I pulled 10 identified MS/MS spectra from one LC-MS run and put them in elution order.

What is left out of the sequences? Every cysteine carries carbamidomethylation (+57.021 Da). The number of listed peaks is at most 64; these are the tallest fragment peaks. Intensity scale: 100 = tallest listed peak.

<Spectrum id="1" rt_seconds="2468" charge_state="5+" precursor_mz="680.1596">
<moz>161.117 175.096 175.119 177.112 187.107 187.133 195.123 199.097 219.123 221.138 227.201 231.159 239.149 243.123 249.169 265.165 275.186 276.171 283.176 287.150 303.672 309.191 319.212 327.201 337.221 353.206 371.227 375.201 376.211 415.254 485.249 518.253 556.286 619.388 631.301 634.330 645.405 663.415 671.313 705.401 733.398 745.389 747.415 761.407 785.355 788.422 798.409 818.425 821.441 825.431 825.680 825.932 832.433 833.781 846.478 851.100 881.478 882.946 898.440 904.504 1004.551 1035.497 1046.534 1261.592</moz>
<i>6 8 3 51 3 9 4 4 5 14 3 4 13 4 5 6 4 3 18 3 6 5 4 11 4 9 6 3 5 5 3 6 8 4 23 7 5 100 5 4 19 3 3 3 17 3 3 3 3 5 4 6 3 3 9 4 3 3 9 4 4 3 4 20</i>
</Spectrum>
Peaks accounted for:
y(1) 175.119
b(2) 187.107
internal VIGT 371.227
y(3) 485.249
y(8)++ 518.253
y(4) 556.286
y(10)++ 631.301
b(5) 634.330
y(5) 671.313
a(6) 705.401
b(6) 733.398
y(6) 785.355
y(21)+++ 798.409
b(23)+++ 833.781
b(7) 846.478
y(23)+++ 851.100
b(17)++ 881.478
y(7) 898.440
b(9) 1004.551
y(8) 1035.497
y(10) 1261.592
Call: VSQRYVIGTSSKVDLGAFKVPEHLNDAYFR (probable, 90%)
Monoisotopic mass: 3395.7626 Da; Error: -0.3 ppm; Species: Drosophila melanogaster; Order taken from the database: V1-S2, Q3-Y5, G8-T9, S10-A17, F18-V20, P21-E22, Y28-F29

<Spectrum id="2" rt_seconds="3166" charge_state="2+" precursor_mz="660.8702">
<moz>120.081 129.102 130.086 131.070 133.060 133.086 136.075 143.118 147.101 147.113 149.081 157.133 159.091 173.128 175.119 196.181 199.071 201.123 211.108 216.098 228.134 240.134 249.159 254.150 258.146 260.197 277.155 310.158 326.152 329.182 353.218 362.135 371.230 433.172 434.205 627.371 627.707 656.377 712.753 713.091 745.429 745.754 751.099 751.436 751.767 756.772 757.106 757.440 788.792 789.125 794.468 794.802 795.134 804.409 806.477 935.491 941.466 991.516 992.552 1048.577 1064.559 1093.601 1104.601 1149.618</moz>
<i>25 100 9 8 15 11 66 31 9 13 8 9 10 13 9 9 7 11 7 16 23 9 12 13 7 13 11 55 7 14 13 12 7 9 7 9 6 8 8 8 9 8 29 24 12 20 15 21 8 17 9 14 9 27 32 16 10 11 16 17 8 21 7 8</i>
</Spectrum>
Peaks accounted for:
imm(F) 120.081
y(1)-H2O 129.102
y(1)-NH3 130.086
y(1) 147.113
imm(W) 159.091
b(2)-NH3 211.108
b(2) 228.134
y(2) 260.197
b(3) 329.182
y(7) 806.477
y(8) 992.552
y(9) 1093.601
Call: INTWFSQAILK (confident, 99%)
Monoisotopic mass: 1319.7238 Da; Error: +1.6 ppm; Order taken from the database: I1-N2, F5-I9

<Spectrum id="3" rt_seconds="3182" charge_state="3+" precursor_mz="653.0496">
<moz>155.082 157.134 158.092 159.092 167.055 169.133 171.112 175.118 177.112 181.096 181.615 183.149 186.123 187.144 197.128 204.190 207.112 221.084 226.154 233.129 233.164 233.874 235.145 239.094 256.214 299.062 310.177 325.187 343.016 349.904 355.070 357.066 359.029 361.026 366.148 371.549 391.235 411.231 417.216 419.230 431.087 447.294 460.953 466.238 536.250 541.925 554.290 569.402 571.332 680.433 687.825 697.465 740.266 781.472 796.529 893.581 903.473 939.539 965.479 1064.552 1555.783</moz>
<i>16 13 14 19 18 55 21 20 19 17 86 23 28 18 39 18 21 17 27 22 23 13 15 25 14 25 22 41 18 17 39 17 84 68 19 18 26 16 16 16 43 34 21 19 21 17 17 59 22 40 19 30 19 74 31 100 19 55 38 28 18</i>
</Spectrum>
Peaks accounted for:
y(3)++ 187.144
b(4)-NH3++ 207.112
internal PVQ 325.187
internal YPGV 417.216
y(8)++ 447.294
internal PGAFY 536.250
y(5) 569.402
y(6)-NH3 680.433
y(6) 697.465
y(7) 796.529
y(8) 893.581
b(9) 965.479
b(10) 1064.552
Call: FKPGAFYPGVPVQPVLLK (probable, 90%)
Monoisotopic mass: 1956.1237 Da; Error: +1.7 ppm; Species: Drosophila melanogaster; Order taken from the database: F1-G9, P14-V15, L16-K18

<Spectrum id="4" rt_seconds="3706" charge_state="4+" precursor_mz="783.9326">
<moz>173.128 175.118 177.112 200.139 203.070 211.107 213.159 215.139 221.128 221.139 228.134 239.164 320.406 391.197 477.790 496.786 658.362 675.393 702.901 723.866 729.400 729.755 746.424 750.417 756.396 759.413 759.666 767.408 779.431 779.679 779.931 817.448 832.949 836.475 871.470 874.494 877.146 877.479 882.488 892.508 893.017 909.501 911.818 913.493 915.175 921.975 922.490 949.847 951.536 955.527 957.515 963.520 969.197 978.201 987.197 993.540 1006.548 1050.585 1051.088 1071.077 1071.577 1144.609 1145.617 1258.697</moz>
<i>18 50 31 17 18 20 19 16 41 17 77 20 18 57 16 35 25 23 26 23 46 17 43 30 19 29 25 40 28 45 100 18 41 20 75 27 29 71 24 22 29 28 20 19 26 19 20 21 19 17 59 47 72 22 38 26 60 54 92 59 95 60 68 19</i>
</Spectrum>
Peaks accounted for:
y(1) 175.118
a(2) 200.139
b(2)-NH3 211.107
b(2) 228.134
b(3) 391.197
y(9)++ 496.786
y(6)-NH3 658.362
y(6) 675.393
y(13)++ 702.901
y(7)-NH3 729.400
y(7) 746.424
prec-H2O++++ 779.431
prec-NH3++++ 779.679
prec-NH3++++ M+1 779.931
y(23)+++ 877.146
y(23)+++ M+1 877.479
y(25)+++ 969.197
b(17)++ 1006.548
b(18)++ 1071.077
b(18)++ M+1 1071.577
b(19)++ 1144.609
Call: VQYLPSWQRALRTEAIVEFVASGSRLR (probable, 90%)
Monoisotopic mass: 3131.6992 Da; Error: +0.7 ppm; Species: Drosophila melanogaster; Order taken from the database: V1-Q2, P5-E14, A15-V17, S22-L26

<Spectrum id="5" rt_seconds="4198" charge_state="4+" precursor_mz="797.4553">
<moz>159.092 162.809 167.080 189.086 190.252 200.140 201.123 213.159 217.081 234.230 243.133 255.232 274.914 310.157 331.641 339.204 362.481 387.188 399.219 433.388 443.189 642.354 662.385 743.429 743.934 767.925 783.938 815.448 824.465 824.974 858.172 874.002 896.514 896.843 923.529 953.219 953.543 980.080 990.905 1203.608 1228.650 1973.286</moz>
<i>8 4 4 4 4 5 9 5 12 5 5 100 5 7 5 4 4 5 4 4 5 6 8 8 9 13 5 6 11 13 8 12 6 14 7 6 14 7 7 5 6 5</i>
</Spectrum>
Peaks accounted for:
a(2) 189.086
b(2) 217.081
b(4) 387.188
y(28)++++ 743.429
y(14)++ 767.925
y(15)-H2O++ 815.448
y(15)++ 824.465
y(15)++ M+1 824.974
y(24)+++ 858.172
y(16)++ 874.002
y(25)+++ 896.514
y(25)+++ M+1 896.843
y(17)++ 923.529
y(27)+++ 953.219
y(18)++ 980.080
y(28)+++ 990.905
b(12) 1228.650
Call: SEIGLDSGLKLDIVVIGSVVVSREGYRIGR (probable, 90%)
Monoisotopic mass: 3185.7772 Da; Error: +4.7 ppm; Species: Drosophila melanogaster; Order taken from the database: S1-E2, S7-D12, G17-R30

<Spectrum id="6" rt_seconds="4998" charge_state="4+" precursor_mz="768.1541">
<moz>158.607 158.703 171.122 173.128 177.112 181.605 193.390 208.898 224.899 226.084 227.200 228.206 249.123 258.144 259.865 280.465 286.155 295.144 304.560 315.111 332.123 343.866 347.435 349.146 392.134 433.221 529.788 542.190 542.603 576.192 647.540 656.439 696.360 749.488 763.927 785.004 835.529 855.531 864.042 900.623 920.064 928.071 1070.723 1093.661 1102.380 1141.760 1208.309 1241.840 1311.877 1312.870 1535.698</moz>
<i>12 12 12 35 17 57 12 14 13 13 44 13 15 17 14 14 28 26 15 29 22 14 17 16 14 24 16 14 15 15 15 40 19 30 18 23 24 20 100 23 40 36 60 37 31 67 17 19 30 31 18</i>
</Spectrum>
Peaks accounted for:
internal ASV 258.144
b(3)-H2O 332.123
y(13)++ 656.439
y(15)++ 749.488
y(16)++ 785.004
y(17)++ 835.529
y(18)-NH3++ 855.531
y(18)++ 864.042
y(8) 900.623
y(19)++ 928.071
y(10) 1070.723
b(9) 1102.380
y(11) 1141.760
y(13) 1311.877
y(13) M+1 1312.870
Call: DSFCTFNDDIQGTASVAVAGLLASLKIKK (probable, 90%)
Monoisotopic mass: 3068.5852 Da; Error: +0.7 ppm; Order taken from the database: D1-D9, S15-V16, A17-V18, G20-L21, L22-K29

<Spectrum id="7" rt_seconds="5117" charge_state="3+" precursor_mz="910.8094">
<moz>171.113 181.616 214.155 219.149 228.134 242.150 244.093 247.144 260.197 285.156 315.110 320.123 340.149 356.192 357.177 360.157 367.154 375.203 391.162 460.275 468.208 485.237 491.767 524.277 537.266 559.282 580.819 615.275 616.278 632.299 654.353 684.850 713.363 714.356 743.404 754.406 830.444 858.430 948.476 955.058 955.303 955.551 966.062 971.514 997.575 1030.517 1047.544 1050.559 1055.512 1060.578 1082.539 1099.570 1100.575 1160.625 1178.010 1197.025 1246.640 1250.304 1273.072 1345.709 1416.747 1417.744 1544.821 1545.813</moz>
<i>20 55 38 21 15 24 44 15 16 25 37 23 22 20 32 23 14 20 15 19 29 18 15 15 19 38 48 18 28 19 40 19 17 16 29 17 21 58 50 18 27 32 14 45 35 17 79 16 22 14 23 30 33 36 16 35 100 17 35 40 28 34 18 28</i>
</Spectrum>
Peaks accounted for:
internal AV 171.113
a(2) 214.155
internal FV-CO 219.149
b(2) 242.150
internal DQ 244.093
internal FV 247.144
b(3)-NH3 340.149
b(3) 357.177
internal QFV 375.203
internal DQF 391.162
b(4)-NH3 468.208
b(4) 485.237
y(5) 559.282
b(5)-NH3 615.275
b(5) 632.299
y(6)-H2O 654.353
b(6)-H2O 713.363
y(7) 743.404
b(7) 830.444
y(8) 858.430
y(9) 971.514
b(9)-H2O 1055.512
y(10)-NH3 1082.539
y(10) 1099.570
y(10) M+1 1100.575
y(11) 1246.640
y(12) 1345.709
y(13) 1416.747
y(13) M+1 1417.744
Call: QLDQFVVNELQAVFQLDALSTSHK (confident, 99%)
Monoisotopic mass: 2729.4024 Da; Error: +1.4 ppm; Species: Drosophila melanogaster; Order taken from the database: Q1-L2, N8-Q11, A18-L19, S20-K24

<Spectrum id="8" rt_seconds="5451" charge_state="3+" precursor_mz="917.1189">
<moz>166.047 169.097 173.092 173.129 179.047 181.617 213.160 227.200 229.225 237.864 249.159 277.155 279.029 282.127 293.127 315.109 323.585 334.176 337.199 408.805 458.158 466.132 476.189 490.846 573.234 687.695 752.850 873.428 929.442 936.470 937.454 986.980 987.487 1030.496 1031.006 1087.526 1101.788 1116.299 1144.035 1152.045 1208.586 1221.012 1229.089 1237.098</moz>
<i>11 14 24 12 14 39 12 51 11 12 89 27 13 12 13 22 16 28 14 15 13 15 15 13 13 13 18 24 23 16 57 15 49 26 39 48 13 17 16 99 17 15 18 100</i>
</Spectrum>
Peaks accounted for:
a(2) 249.159
b(2) 277.155
b(3) 334.176
y(12)++ 752.850
y(14)++ 873.428
y(15)++ 937.454
y(16)++ 986.980
y(17)++ 1030.496
y(17)++ M+1 1031.006
y(18)++ 1087.526
y(19)++ 1152.045
y(20)++ 1208.586
y(21)++ 1237.098
Call: YIGLENSVQQLSSFMMEFSRLNR (probable, 90%)
Monoisotopic mass: 2748.3364 Da; Error: -0.5 ppm; Species: Drosophila melanogaster; Order taken from the database: Y1-I2, Q10-L11, S12-R23

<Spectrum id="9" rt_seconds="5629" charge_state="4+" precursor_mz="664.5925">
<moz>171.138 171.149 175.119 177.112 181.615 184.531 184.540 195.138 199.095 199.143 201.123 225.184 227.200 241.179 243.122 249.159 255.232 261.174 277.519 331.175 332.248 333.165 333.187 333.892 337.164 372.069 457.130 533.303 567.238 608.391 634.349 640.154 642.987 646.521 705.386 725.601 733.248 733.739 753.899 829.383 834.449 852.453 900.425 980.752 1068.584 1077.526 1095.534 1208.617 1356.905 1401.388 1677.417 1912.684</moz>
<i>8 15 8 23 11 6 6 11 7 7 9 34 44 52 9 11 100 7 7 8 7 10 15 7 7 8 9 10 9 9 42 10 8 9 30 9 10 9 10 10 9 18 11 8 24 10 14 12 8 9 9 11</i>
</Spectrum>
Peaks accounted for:
a(2) 171.149
y(1) 175.119
b(2) 199.143
y(3) 333.187
y(5) 533.303
y(6) 634.349
y(7) 705.386
b(9) 829.383
y(8)-H2O 834.449
y(8) 852.453
b(10) 900.425
y(10)-H2O 1077.526
y(10) 1095.534
y(11) 1208.617
Call: VVAGGGCVEAALSIYLENFATSLASR (probable, 90%)
Monoisotopic mass: 2654.3374 Da; Error: +1.3 ppm; Species: Drosophila melanogaster; Order taken from the database: A3-E9, A11-Y15, E17-N18, S22-L23, A24-S25

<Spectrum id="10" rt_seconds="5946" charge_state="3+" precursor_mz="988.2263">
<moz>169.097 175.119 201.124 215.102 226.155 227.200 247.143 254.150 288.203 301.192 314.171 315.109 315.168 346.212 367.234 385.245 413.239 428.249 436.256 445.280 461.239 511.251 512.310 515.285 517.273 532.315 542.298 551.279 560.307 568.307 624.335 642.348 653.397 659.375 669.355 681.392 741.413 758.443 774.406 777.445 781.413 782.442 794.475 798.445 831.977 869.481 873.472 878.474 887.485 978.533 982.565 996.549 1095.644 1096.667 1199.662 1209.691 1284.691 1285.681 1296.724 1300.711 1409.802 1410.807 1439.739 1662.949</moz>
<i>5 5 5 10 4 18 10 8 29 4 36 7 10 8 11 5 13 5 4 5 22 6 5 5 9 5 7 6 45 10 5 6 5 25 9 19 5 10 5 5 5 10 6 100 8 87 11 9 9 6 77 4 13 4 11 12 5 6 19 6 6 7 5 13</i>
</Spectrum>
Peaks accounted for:
internal AP 169.097
y(1) 175.119
internal VT 201.124
b(2) 215.102
internal VF 247.143
internal PGV 254.150
y(2) 288.203
b(3) 314.171
internal NVT 315.168
internal VVF 346.212
internal PGVL 367.234
a(4) 385.245
b(4) 413.239
internal INVT 428.249
internal VVFV 445.280
internal DVVF 461.239
internal PAIND 511.251
y(4) 517.273
a(5) 532.315
b(5)-H2O 542.298
b(5) 560.307
internal PGVLSN 568.307
internal PAINDI 624.335
b(6) 659.375
b(7) 758.443
y(7)-NH3 781.413
y(7) 798.445
y(16)++ 831.977
y(8) 869.481
b(8) 873.472
y(9) 982.565
y(10) 1095.644
b(11) 1199.662
y(11) 1209.691
y(12) 1296.724
b(12) 1300.711
y(13) 1409.802
y(13) M+1 1410.807
y(16) 1662.949
Call: VDVVFVVDINVTPGVLSNLIAPAINDIR (confident, 99%)
Monoisotopic mass: 2961.6539 Da; Error: +1.1 ppm; Order taken from the database: V1-D2, I9-V11, P13-V15, P22-I24, N25-D26

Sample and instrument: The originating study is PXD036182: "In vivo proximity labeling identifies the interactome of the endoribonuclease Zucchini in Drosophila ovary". Derived from Drosophila melanogaster. The sample: material: ovary; extract: streptavidin-enriched biotinylated peptides. enzyme=trypsin. How were the spectra acquired? On Orbitrap Eclipse, using HCD.